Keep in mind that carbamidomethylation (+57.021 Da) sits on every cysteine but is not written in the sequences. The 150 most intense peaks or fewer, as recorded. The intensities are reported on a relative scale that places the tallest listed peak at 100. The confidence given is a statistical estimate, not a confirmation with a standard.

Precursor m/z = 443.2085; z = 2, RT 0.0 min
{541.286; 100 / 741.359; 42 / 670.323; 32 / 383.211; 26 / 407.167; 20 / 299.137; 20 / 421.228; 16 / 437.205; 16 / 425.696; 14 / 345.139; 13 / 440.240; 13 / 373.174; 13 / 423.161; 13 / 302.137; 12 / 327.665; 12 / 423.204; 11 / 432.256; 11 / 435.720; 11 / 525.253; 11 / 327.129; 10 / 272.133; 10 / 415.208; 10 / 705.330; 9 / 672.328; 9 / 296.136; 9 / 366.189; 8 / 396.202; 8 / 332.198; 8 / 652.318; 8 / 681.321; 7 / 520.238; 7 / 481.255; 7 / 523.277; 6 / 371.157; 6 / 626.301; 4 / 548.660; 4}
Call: GSAETGHAR [fairly confident, 90%]
Modified residues: none
Calculated monoisotopic mass: 884.4100 Da
Mass error: -8.6 ppm
Matched intensity: 52%
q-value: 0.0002
Protein's organism: Caulobacter vibrioides
Identified fragments:
ion	m/z
y(3)	383.211
y(4)	440.240
y(5)	541.286
y(6)	670.323
y(7)	741.359
b(4)	345.139
y(3)-NH3	366.189
y(4)-NH3	423.204
y(5)-H2O	523.277
y(6)-H2O	652.318
b(4)-H2O	327.129
internal TGH	296.136

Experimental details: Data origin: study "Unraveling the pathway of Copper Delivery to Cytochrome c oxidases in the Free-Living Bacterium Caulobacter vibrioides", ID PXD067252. The sample derives from Caulobacter vibrioides NA1000. The digest was prepared with trypsin. Instrument: timsTOF Pro.